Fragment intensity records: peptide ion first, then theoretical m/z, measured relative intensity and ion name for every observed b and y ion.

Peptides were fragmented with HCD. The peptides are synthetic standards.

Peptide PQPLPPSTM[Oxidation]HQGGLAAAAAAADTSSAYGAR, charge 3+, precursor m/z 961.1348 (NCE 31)
175.12	12	y1
226.12	100	b2
323.17	5	b3
436.26	23	b4
624.31	5	y6
711.34	13	y7
812.39	36	y8
835.92	5	b17^2
871.44	6	b18^2
927.42	23	y9
998.45	26	y10
1069.49	34	y11
1126.52	6	y24^2
1140.53	32	y12
1211.57	30	y13
1223.57	94	y26^2
1282.60	13	y14
1328.64	24	y28^2
1353.64	16	y15
1424.68	6	y16
1651.80	10	y19

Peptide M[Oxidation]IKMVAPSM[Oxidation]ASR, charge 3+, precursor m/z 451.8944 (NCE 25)
175.12	9	y1
240.62	2	y4^2
260.63	2	b4^2
261.13	5	b2
262.15	5	y2
284.13	1	y5^2
310.17	4	b5^2
332.66	100	y6^2
333.19	15	y3
345.69	5	b6^2
368.18	9	y7^2
389.22	3	b3
394.21	2	b7^2
437.73	1	b8^2
480.22	15	y4
520.26	11	b4
547.28	3	y10^2
567.26	30	y5
619.33	27	b5
664.31	56	y6
690.37	44	b6
874.45	1	b8

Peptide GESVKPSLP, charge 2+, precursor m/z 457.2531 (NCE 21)
116.07	86	y1
187.07	17	b2
413.24	7	y4
727.43	25	y7
798.44	100	b8

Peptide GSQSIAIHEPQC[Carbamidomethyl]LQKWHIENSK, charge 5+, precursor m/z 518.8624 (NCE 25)
145.06	42	b2
147.11	11	y1
295.66	8	y5^2
462.23	11	b9^2
477.23	9	y4
481.58	8	y11^3
510.76	20	b10^2
556.62	21	y13^3
585.31	18	y9^2
599.63	10	y14^3
641.85	12	y10^2
645.32	46	y15^3
683.01	12	y16^3
706.69	100	y17^3
721.86	31	y11^2
834.42	27	y13^2

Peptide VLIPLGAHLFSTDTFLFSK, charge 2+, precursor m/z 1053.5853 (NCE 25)
213.16	18	b2
234.14	8	y2
326.24	5	b3
381.21	9	y3
494.30	3	y4
664.44	4	b7
721.87	2	y12^2
742.41	7	y6
785.90	2	y14^2
801.50	5	b8
806.94	2	b15^2
890.97	100	y16^2
914.58	7	b9
947.51	10	y17^2
1061.65	3	b10
1192.59	6	y10
1305.67	4	y11
1364.76	2	b13
1442.73	6	y12
1570.79	4	y14
1780.93	7	y16